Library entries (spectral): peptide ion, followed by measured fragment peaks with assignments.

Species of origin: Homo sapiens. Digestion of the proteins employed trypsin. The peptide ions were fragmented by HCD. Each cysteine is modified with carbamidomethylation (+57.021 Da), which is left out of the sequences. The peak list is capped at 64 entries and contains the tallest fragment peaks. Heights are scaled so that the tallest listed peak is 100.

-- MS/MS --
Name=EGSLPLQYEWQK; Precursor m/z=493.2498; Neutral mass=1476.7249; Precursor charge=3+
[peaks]
882.415 [16]
881.424 [30] <y6>
864.396 [57] <y6-NH3>
753.359 [100] <y5>
733.397 [12]
590.299 [45] <y4>
581.292 [14]
579.320 [26] <b6-H2O>
572.280 [20] <y4-H2O>
571.276 [15]
553.264 [14]
546.282 [22] <y8++>
502.297 [21]
484.240 [36] <b5>
466.229 [51] <b5-H2O>
461.252 [68] <y3>
456.246 [22] <a5>
432.208 [20] <y6-H2O++>
397.210 [13]
387.189 [32] <b4>
369.178 [71] <b4-H2O>
359.195 [26] <a4>
351.167 [8]
341.182 [71]
339.204 [42] <internal PLQ>
323.173 [25]
315.146 [34] <internal WQ>
298.119 [35]
293.113 [21] <internal YE>
284.124 [20]
275.172 [42] <y2>
274.104 [18] <b3>
266.155 [8]
260.198 [12]
258.146 [39] <y2-NH3>
257.163 [19] <y2-H2O>
256.094 [28] <b3-H2O>
247.108 [19]
242.150 [20] <internal LQ>
240.135 [17]
239.150 [13]
228.171 [18]
227.103 [26]
218.150 [12]
215.140 [20]
211.144 [34] <internal LP>
201.124 [25] <internal SL>
199.108 [14]
187.144 [13]
183.150 [65] <internal LP-CO>
173.129 [71] <internal SL-CO>
171.149 [15]
159.092 [71] <Imm-W>
159.078 [11] <a2>
147.113 [75] <y1>
143.118 [24]
136.076 [90] <Imm-Y>
130.087 [44] <y1-NH3>
129.103 [73] <y1-H2O>
129.066 [25]
120.082 [62]
104.054 [8]
102.056 [26] <a1>
101.072 [86] <Imm-Q>
Confidence in the match: 99%

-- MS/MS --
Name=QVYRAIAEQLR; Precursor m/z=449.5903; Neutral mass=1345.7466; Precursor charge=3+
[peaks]
914.484 [6] <b8-NH3>
800.466 [11] <y7>
785.428 [6] <b7-NH3>
729.429 [8] <y6>
714.398 [14] <b6-NH3>
704.374 [6]
686.403 [11]
665.871 [7]
665.367 [7]
616.342 [100] <y5>
610.354 [11] <y10++ iso1>
609.850 [9] <y10++>
601.310 [56] <b5-NH3>
599.316 [6] <y5-NH3>
584.295 [8]
583.299 [13]
573.316 [22]
560.318 [69] <y9++>
545.306 [38] <y4>
530.273 [78]
528.288 [7]
527.295 [10] <y4-H2O>
521.278 [7] <b9-H2O++>
512.264 [11]
478.787 [10] <y8++>
476.298 [9]
457.249 [8] <b8-H2O++>
443.587 [59] <precursor-H2O+++>
416.263 [39] <y3>
400.232 [6]
399.235 [11] <y3-NH3>
398.254 [6] <y3-H2O>
392.727 [9] <b7-H2O++>
374.181 [7]
357.209 [8] <b6-H2O++>
343.211 [17]
331.198 [6]
329.147 [8] <internal AEQ>
320.172 [7] <internal YR>
303.146 [14]
300.667 [8] <b5-H2O++>
288.204 [11] <y2>
286.670 [8]
271.176 [9] <y2-NH3>
265.641 [16] <b4-NH3++>
265.148 [20] <b4-H2O++>
240.098 [6]
215.139 [5]
210.124 [11] <b2-H2O>
201.087 [8] <internal AE>
200.140 [10] <a2>
197.129 [7]
183.113 [26]
182.129 [57]
175.119 [52] <y1>
173.093 [9] <internal AE-CO>
158.093 [15] <y1-NH3>
155.082 [5]
136.076 [26] <Imm-Y>
129.103 [8]
129.066 [6]
120.081 [8]
115.087 [6]
112.088 [6] <Imm-R-NH3>
Confidence in the match: 99%

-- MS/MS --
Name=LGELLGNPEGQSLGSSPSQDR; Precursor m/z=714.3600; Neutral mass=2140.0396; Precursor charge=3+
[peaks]
1218.583 [4] <y12>
1195.598 [8] <b12>
1177.588 [10] <b12-H2O>
1172.520 [25]
1081.553 [7]
1053.465 [8]
1033.501 [15] <y10>
946.460 [15] <y9>
923.489 [4] <b9>
918.505 [8]
893.443 [9]
833.376 [100] <y8>
819.438 [19]
815.362 [12] <y8-H2O>
780.357 [8]
776.354 [25] <y7>
720.368 [12]
697.388 [12] <b7>
695.450 [4]
689.326 [24] <y6>
680.365 [17] <b7-NH3>
670.447 [11]
602.291 [61] <y5>
583.334 [5]
526.326 [10] <b5>
505.237 [4] <y4>
499.219 [4] <internal PEGQS>
498.333 [4] <a5>
481.302 [4]
481.205 [10]
413.239 [20] <b4>
412.182 [15] <internal PEGQ>
385.247 [5] <a4>
368.220 [4]
347.103 [15]
301.152 [15]
300.156 [30] <b3>
284.126 [5] <internal PEG>
274.123 [11]
272.124 [11] <internal SSP>
263.103 [5]
260.107 [4]
246.128 [13]
235.108 [9]
232.075 [4]
230.060 [7]
227.103 [13] <internal PE>
204.081 [9]
201.124 [10] <internal SL>
201.087 [9]
199.108 [8] <internal PE-CO>
183.077 [8]
175.119 [21] <y1>
173.129 [13] <internal SL-CO>
173.093 [9]
171.113 [8] <b2>
147.113 [10]
141.066 [7]
136.076 [36]
133.043 [13]
130.087 [4]
129.103 [4]
120.081 [10]
110.072 [10]
Confidence in the match: 90%

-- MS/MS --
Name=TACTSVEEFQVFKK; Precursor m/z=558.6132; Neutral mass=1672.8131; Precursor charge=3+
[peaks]
1341.715 [3] <y11>
1240.660 [15] <y10>
1153.627 [7] <y9>
1054.559 [29] <y8>
1036.546 [5] <y8-H2O>
925.517 [16] <y7>
855.377 [3]
798.438 [6]
796.474 [15] <y6>
751.377 [3] <y12++>
649.404 [9] <y5>
633.287 [3]
632.379 [6] <y5-NH3>
573.328 [6]
521.346 [14] <y4>
430.176 [8]
422.277 [19] <y3>
405.178 [3] <internal EFQ>
387.166 [3] <internal EFQ-H2O>
375.201 [3] <internal FQV>
349.118 [6] <internal CTS>
343.161 [3]
333.124 [6] <b3>
331.108 [15] <internal CTS-H2O>
276.171 [9] <internal FK>
276.135 [5] <internal FQ>
275.208 [13] <y2>
270.145 [5]
262.086 [18] <internal CT>
259.090 [4]
257.197 [3] <y2-H2O>
244.075 [4] <internal CT-H2O>
242.113 [5]
235.144 [3]
235.110 [3]
234.091 [15] <internal CT-CO>
233.132 [3]
232.076 [6] <internal AC>
229.118 [4] <internal VE>
226.119 [4]
215.049 [3]
207.113 [8]
204.080 [2] <internal AC-CO>
201.124 [2] <internal VE-CO>
189.087 [4] <internal TS>
189.069 [6]
187.145 [2]
187.108 [4] <internal SV>
175.119 [3]
173.092 [39] <b2>
171.077 [12] <internal TS-H2O>
161.092 [3] <internal TS-CO>
159.113 [10] <internal SV-CO>
159.093 [3]
147.113 [14] <y1>
145.097 [100] <a2>
143.082 [3]
136.076 [15]
133.043 [30] <Imm-C(cam)>
130.087 [7] <y1-NH3>
129.103 [26] <y1-H2O>
127.087 [3]
120.081 [26] <Imm-F>
110.072 [2]
Confidence in the match: 99%